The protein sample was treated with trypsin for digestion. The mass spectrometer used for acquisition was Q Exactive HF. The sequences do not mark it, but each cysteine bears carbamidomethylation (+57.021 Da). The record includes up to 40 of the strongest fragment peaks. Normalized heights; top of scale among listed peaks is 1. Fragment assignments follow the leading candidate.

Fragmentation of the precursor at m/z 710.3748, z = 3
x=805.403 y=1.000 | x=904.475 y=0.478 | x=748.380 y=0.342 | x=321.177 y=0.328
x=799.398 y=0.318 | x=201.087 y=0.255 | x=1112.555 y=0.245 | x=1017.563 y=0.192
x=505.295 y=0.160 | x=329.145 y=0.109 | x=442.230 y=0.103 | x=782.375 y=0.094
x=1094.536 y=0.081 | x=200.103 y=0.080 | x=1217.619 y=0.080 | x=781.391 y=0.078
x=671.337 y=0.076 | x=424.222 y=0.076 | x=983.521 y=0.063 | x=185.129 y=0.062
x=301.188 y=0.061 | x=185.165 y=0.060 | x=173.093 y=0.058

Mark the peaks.
y(3) (321.177), y(5) (505.295), y(8) (748.380), y(9) (805.403), y(10) (904.475), y(11) (1017.563), y(13) (1217.619), b(2) (200.103), b(3) (329.145), b(4) (442.230), b(6) (671.337), b(7) (799.398), b(9) (983.521), b(10) (1112.555), b(4)-H2O (424.222), b(7)-H2O (781.391), b(7)-NH3 (782.375), b(10)-H2O (1094.536), int AE-CO (173.093), int IA (185.129), int AE (201.087)

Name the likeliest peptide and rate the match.
QAEITQQIAEIVGGADALSSK - confident